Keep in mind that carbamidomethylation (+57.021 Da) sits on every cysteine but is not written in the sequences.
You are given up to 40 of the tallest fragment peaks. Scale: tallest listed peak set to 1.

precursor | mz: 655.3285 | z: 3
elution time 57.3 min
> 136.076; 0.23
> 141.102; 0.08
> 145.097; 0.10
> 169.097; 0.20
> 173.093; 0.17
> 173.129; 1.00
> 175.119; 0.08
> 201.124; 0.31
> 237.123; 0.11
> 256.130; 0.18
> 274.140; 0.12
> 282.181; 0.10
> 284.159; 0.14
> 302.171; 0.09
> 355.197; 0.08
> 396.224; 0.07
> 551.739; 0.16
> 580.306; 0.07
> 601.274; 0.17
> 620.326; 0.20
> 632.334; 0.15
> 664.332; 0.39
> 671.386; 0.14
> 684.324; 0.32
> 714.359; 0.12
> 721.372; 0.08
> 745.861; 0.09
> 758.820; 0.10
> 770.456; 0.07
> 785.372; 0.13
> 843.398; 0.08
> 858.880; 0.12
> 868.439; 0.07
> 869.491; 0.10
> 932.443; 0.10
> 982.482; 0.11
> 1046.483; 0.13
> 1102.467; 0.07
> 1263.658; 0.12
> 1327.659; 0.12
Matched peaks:
175.12	y1 +R
684.32	y5
785.37	y6 +T
932.44	y7 +F
1046.48	y8 +N
1327.66	y11 +PAL
664.33	y11 2+
745.86	y12 2+ +Y
201.12	b2 +SI
302.17	b3 +T
620.33	y5-CH4SO
721.37	y6-CH4SO
868.44	y7-CH4SO
1263.66	y11-CH4SO
632.33	y11-CH4SO 2+
284.16	b3-H2O
355.20	b4-H2O
173.13	a2
982.48	precursor 2+
141.10	PA-CO internal
145.10	TA-CO internal
169.10	PA internal
173.09	TA internal
256.13	TAT-H2O internal
274.14	TAT internal
282.18	PAL internal
396.22	PALN internal
136.08	Y immonium
Putative peptide: SITATYPALNFTPHQM[+15.9949]R
Confidence in the match: almost certain
Runners-up: -
Molecular formula: C87H134N24O26S; Calculated mass: 1962.9622 Da; Intensity explained: 79%; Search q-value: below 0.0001

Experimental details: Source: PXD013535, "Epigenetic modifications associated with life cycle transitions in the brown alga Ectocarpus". The sample material stems from Ectocarpus siliculosus. Conditions of this sample: strain: Ec32; material: histones from isolated nuclei; extract: acid-extracted histones, SDS-PAGE gel band, protease digest. Digestion of the proteins employed trypsin. Spectra from Q Exactive HF-X, fragmentation method HCD.